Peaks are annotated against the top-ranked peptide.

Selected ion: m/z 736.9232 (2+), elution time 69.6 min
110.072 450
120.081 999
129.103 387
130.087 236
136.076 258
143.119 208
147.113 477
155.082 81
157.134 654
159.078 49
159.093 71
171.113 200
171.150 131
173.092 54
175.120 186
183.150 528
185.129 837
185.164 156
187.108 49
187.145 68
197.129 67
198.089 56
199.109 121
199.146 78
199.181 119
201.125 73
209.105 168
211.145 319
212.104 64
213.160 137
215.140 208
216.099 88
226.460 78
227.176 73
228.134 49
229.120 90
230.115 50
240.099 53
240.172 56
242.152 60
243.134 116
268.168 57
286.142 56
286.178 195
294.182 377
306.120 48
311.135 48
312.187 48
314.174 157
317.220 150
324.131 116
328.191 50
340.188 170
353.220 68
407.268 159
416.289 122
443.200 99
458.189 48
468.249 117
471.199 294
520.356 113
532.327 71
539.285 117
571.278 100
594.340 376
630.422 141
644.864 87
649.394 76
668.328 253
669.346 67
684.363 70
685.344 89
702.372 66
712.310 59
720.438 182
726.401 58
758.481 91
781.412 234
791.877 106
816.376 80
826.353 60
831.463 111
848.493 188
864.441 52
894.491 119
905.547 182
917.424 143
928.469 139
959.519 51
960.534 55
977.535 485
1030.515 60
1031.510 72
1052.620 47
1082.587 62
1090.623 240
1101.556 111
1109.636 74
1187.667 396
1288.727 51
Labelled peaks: y1 +K = 147.113; y2 +F = 294.182; y3 +L = 407.268; y4 +I = 520.356; y5 +E = 649.394; y6 +A = 720.438; y7 +Q = 848.493; y8 +E = 977.535; y9 +L = 1090.623; y10 +P = 1187.667; y10++ = 594.340; y11 +T = 1288.727; y11++ = 644.864; b2 +AL = 185.129; b3 +T = 286.178; y1-H2O = 129.103; y1-NH3 = 130.087; y7-NH3 = 831.463; y8-H2O = 959.519; b3-H2O = 268.168; a2 = 157.134; internal TP-CO = 171.113; internal PL-CO = 183.150; internal LT-CO = 187.145; internal LT-H2O = 197.129; internal TP = 199.109; internal IL-CO = 199.181; internal PL = 211.145; internal LT = 215.140; internal IL = 227.176; internal LE = 243.134; internal AEI = 314.174; internal PLE = 340.188; internal EQAE = 458.189; internal PLEQ = 468.249; internal PLEQA = 539.285; internal PLEQAE = 668.328; Imm-F = 120.081
Proposed peptide: ALTPLEQAEILFK - secure
Formula: C69H113N15O20
Precursor error: +2.2 ppm
Cleavages seen: 11 of 12

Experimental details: The enzyme used for digestion was trypsin. Method used for fragmentation: HCD.